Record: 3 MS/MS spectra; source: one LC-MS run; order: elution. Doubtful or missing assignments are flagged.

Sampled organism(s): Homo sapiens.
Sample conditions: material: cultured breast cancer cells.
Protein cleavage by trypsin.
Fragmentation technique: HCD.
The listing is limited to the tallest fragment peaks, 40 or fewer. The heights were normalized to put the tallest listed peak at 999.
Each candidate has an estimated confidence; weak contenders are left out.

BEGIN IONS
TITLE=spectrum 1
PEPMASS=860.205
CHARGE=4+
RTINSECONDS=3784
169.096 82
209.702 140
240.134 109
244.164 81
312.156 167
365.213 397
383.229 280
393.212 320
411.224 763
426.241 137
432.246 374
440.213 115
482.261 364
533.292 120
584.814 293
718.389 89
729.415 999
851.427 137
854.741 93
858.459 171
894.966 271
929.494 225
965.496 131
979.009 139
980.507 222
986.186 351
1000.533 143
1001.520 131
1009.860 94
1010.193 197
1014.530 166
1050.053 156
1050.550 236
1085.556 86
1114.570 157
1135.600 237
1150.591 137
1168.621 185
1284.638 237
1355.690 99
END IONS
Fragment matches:
- y4, 432.246
- y5, 533.292
- y7, 729.415
- y7++, 365.213
- y8, 858.459
- y9, 929.494
- y10, 1000.533
- y12, 1168.621
- y12++, 584.814
- y31+++, 986.186
- y32+++, 1009.860
- b3, 312.156
- b4, 411.224
- b5, 482.261
- b24++, 1135.600
- b4-H2O, 393.212
- a4, 383.229
- internal AP, 169.096
- internal APA, 240.134
- internal PAAAE, 440.213
- y32+++ iso1, 1010.193
First choice: (pyro)-QVTVAPASGLPHKEEAGKGSALGTPAAAEPVTPTSK
How sure: fairly confident

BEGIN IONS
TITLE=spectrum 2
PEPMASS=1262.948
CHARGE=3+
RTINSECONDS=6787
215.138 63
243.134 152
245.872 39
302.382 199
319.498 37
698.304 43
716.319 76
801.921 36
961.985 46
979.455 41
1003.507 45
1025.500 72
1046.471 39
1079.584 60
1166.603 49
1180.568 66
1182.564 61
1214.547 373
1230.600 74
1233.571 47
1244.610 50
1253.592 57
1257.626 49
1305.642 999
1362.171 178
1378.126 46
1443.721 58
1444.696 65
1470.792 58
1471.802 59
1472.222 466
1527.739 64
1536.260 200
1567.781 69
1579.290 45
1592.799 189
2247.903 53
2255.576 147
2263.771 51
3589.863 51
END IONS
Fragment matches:
- y18++, 1025.500
- y23++, 1305.642
- y24++, 1362.171
- y25++, 1443.721
- y26++, 1472.222
- y27++, 1536.260
- y28++, 1592.799
- b7, 716.319
- y27-NH3++, 1527.739
- b7-H2O, 698.304
- b10-H2O, 1046.471
First choice: DGSSQQLQGYIPSNYVAEDRSLQAEPWFFGAIGR
How sure: tentative

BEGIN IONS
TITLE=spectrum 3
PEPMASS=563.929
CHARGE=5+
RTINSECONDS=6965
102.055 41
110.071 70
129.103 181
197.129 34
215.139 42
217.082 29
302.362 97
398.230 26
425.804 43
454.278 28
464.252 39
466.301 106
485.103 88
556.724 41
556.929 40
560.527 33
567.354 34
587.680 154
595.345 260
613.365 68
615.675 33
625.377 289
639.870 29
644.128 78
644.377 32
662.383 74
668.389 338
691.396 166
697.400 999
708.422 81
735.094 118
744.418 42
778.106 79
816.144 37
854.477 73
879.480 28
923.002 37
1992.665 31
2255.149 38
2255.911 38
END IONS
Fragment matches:
- y4, 454.278
- y11++, 639.870
- y15+++, 587.680
- y16+++, 625.377
- y17+++, 668.389
- y18+++, 697.400
- y19+++, 735.094
- y20+++, 778.106
- y1-H2O, 129.103
- b4-H2O, 466.301
- b5-H2O, 595.345
- b6-H2O, 708.422
- b7-H2O++, 398.230
- a1, 102.055
- a2, 215.139
- prec-NH3^5, 560.527
- internal SE, 217.082
- imm H, 110.071
First choice: EIKIEISELNRVIQRLQGEIAHVK
How sure: fairly confident